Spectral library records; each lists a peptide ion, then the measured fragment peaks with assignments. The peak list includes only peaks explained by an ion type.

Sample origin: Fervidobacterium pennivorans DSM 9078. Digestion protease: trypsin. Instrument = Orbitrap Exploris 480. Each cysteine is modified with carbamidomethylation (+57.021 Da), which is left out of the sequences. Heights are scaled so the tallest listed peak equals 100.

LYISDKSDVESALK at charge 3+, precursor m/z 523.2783
129.102	81	y1-H2O
130.086	25	y1-NH3
136.076	100	Y immonium
147.113	40	y1
159.076	6	internal-SA
201.123	20	y4-NH3^2
244.130	6	internal-DK
249.160	57	a2
260.197	7	y2
277.154	15	b2
418.265	5	y4
488.769	7	y9^2
546.281	4	y10^2
547.309	5	y5
589.797	17	y11^2
646.343	16	y12^2
727.872	4	y13^2
761.408	7	y7
848.435	22	y8
976.527	4	y9
1091.559	6	y10
1178.588	11	y11
Reliability: confident

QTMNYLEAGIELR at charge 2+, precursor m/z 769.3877
136.076	100	Y immonium
175.119	32	y1
202.118	10	a2
212.103	20	b2-H2O
230.113	15	b2
288.202	20	y2
343.142	7	b3-H2O
458.170	15	b4-NH3
587.351	20	y5
621.233	23	b5-NH3
658.388	38	y6
751.349	8	b6
760.378	27	p-H2O^2
787.430	53	y7
900.515	62	y8
1063.577	29	y9
1177.621	29	y10
1308.662	32	y11
Reliability: confident

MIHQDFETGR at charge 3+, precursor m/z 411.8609
120.081	100	F immonium
158.092	12	y1-NH3
175.119	15	y1
217.141	11	a2
232.141	14	y2
333.188	43	y3
381.151	14	internal-HQD
382.191	8	b3
444.220	14	y4-H2O
462.231	29	y4
494.236	5	internal-IHQD
495.224	11	y8^2
609.302	9	y5
625.274	13	b5
724.328	5	y6
852.377	9	y7
Reliability: confident